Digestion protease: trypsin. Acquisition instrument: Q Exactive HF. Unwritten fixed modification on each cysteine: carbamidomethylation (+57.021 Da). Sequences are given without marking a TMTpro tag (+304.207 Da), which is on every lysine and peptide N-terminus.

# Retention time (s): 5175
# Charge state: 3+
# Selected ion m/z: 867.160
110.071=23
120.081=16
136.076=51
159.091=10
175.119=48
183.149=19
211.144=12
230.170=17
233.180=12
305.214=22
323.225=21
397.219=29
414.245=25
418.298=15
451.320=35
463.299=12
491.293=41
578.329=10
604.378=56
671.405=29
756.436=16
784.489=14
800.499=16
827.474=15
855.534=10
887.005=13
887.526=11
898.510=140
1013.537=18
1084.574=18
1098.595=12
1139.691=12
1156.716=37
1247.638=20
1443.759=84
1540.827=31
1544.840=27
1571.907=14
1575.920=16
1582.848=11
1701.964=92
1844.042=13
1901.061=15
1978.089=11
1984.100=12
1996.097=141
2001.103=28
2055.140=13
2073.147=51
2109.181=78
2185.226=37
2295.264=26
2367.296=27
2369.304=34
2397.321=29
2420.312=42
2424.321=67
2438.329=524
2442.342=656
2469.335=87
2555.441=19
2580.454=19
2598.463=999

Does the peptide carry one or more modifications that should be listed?
None to report.

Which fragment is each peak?
136.08	immonium Y
159.09	immonium W
175.12	y(1)
305.21	intact tag
397.22	y(4)-NH3
414.25	y(4)
463.30	a(1)
491.29	b(1)
604.38	b(2)
756.44	y(8)
800.50	b(4)
827.47	y(9)
887.01	b(13)++
887.53	b(5)
898.51	y(10)
1013.54	y(11)
1084.57	y(12)
1139.69	b(7)-NH3
1156.72	b(7)
1247.64	y(13)
1443.76	y(15)
1701.96	b(12)
1844.04	b(14)
1901.06	b(15)
1978.09	y(20)-H2O
1984.10	b(16)-H2O
1996.10	y(20)
2055.14	b(17)-H2O
2073.15	b(17)
2109.18	y(21)

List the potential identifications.
1) WLPVSLRPVYADAAGTALPAAR (confidence 99%)

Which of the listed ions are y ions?
y1, y4, y8, y9, y10, y11, y12, y13, y15, y20 and y21.